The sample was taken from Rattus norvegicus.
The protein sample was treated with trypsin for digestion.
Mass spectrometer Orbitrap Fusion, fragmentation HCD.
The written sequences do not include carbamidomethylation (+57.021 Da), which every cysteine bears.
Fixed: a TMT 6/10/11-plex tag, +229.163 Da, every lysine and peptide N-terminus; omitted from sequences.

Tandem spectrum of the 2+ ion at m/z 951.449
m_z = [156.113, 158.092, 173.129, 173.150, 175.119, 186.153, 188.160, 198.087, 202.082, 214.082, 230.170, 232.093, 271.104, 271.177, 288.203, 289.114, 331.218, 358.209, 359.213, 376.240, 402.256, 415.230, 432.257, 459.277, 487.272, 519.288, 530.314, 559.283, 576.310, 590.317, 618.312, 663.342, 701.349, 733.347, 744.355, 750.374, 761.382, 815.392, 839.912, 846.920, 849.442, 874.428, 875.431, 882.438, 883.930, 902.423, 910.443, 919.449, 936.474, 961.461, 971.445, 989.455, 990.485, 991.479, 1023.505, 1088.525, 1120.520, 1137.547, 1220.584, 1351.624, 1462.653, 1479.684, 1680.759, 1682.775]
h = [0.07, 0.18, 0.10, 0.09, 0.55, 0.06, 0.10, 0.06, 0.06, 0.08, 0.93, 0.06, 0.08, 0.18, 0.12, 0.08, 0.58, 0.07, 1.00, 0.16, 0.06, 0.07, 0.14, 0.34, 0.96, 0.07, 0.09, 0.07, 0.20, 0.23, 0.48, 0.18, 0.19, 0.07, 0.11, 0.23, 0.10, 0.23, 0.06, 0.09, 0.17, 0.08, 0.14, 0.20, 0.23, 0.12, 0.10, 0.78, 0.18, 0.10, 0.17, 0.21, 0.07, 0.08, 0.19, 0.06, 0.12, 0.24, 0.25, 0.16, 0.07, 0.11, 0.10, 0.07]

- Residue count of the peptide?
  Its length is 16 residues.

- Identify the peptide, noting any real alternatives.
    EQMM(+15.99)NSSVSSGSGSLR: secure, 98%

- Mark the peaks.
  158.09 = y1-NH3, 175.12 = y1, 202.08 = internal NS, 214.08 = internal SSG-H2O, 230.17 = intact tag, 232.09 = internal SSG, 271.10 = internal NSS-H2O, 271.18 = y2-NH3, 288.20 = y2, 289.11 = internal NSS, 331.22 = a1, 358.21 = y3-NH3, 359.21 = b1, 415.23 = y4-NH3, 432.26 = y4, 459.28 = a2, 487.27 = b2, 519.29 = y5, 559.28 = y6-NH3, 576.31 = y6, 590.32 = a3, 618.31 = b3, 663.34 = y7, 701.35 = b4-CH4SO, 733.35 = y8-NH3, 750.37 = y8, 815.39 = b5-CH4SO, 849.44 = y9, 902.42 = b6-CH4SO, 919.45 = y10-NH3, 936.47 = y10, 989.46 = b7-CH4SO, 1023.51 = y11, 1088.53 = b8-CH4SO, 1120.52 = y12-NH3, 1137.55 = y12, 1220.58 = y13-CH4SO, 1351.62 = y14-CH4SO, 1479.68 = y15-CH4SO